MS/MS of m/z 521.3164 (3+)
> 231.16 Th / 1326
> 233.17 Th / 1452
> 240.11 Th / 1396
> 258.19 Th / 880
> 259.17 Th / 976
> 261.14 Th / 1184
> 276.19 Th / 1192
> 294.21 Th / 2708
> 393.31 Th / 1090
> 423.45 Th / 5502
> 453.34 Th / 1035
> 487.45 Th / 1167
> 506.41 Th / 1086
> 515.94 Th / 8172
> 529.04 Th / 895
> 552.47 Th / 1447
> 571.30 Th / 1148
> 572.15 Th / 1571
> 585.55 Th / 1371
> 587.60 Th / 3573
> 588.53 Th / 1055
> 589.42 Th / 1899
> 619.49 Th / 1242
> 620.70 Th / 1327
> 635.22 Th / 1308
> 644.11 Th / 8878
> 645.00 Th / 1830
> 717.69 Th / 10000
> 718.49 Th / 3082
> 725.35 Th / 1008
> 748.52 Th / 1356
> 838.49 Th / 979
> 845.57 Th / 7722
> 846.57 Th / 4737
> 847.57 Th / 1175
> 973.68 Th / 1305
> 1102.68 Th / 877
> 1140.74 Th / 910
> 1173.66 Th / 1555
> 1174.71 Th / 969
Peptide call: KFLAEKPELLVFK [0.99]
Modified residues: none
Mass error: -0.4 ppm
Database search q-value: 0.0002
Residues whose order the peaks leave open: F12-K13
Explained peaks: 240.11 b6 3+; 258.19 b2-H2O; 259.17 b2-NH3; 276.19 b2; 294.21 y2; 393.31 y3; 423.45 y7 2+; 487.45 y8 2+; 506.41 y4; 529.04 b9 2+; 571.30 b5-H2O; 585.55 b10 2+; 587.60 y10 2+; 589.42 b5; 619.49 y5; 635.22 b11 2+ or y11-H2O 2+; 644.11 y11 2+; 717.69 y12 2+; 748.52 y6; 845.57 y7; 846.57 y7 isotope; 973.68 y8; 1102.68 y9; 1173.66 y10; 1174.71 y10 isotope

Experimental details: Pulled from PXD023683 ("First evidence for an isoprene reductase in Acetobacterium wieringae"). Conditions of this sample: organism: enrichment culture (Acetobacterium wieringae and Comamonas sp.); material: cells; medium: H2/bicarbonate minimal medium; treatment: isoprene; time: 10 days. Protease: trypsin. Mass spectrometer Orbitrap Fusion Lumos, fragmentation HCD. Fragments were measured at unit resolution, so match them within 0.5 m/z.